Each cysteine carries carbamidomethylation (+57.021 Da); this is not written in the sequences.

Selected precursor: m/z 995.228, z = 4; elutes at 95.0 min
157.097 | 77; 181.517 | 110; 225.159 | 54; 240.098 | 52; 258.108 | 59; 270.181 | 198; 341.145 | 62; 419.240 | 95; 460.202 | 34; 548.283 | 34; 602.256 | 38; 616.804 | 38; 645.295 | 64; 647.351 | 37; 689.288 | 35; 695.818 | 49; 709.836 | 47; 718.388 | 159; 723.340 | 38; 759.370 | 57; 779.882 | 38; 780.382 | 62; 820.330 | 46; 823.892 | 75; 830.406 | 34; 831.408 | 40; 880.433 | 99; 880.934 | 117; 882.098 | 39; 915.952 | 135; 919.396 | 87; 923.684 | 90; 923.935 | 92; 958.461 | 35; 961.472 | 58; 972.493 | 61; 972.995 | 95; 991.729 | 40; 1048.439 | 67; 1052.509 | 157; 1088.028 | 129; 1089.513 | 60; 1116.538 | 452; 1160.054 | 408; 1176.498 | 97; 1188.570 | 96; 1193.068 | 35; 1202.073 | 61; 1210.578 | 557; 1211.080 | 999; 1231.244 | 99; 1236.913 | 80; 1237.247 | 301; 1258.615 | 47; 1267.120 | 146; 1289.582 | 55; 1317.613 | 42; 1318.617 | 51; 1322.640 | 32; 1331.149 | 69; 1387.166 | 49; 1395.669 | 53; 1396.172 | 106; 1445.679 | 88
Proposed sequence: GVLPAGDFNSMVEQLTSGACIALEVADRDGADAVEPFR
Estimated confidence: 99%
Elemental formula: C170H269N47O59S2
Calculated mass: 3976.8935 Da
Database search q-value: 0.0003
From protein: Nucleoside diphosphate kinase (CHLRE_12g558700v5, A8JGW5)
Taxon: Chlamydomonas reinhardtii
Ion assignments:
1211.080  y23 2+ iso1
1210.578  y23 2+
1116.538  y21 2+
1160.054  y22 2+
1237.247  y35 3+ iso1
270.181  b3
718.388  y6
1052.509  y19 2+
1267.120  y24 2+
915.952  y17 2+
1088.028  y20 2+
880.934  y16 2+ iso1
1396.172  y26 2+ iso1
880.433  y16 2+
1188.570  b12
972.995  y18 2+ iso1
419.240  y3
1445.679  b14
1236.913  y35 3+
157.097  b2
823.892  y15 2+
1331.149  y25 2+
341.145  internal PAGD
972.493  y18 2+
1202.073  y23-NH3 2+
258.108  internal EQ
961.472  y9
759.370  y14 2+
1395.669  y26 2+
240.098  internal EQ-H2O
1318.617  b13 iso1
1387.166  y26-NH3 2+
709.836  y13 2+
1258.615  y24-NH3 2+
1317.613  b13
616.804  y11 2+
602.256  internal PAGDFN
647.351  y5
958.461  b10
548.283  y4
1322.640  y25-NH3 2+

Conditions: Sample source (organism): Chlamydomonas reinhardtii. Sample details: strain: CC-4422 (dhc1b-3, mt+); genotype: dhc1b-3 temperature-sensitive dynein-2 heavy chain mutant; material: cilia; treatment: 34 °C for 10 hours, in situ DSSO cross-linking; medium: Tris-acetate-phosphate (TAP); extract: DSSO cross-linked peptides, size exclusion chromatography fraction; fraction: SEC B2. The proteins had been digested by trypsin. The mass spectrometer used for acquisition was Orbitrap Eclipse.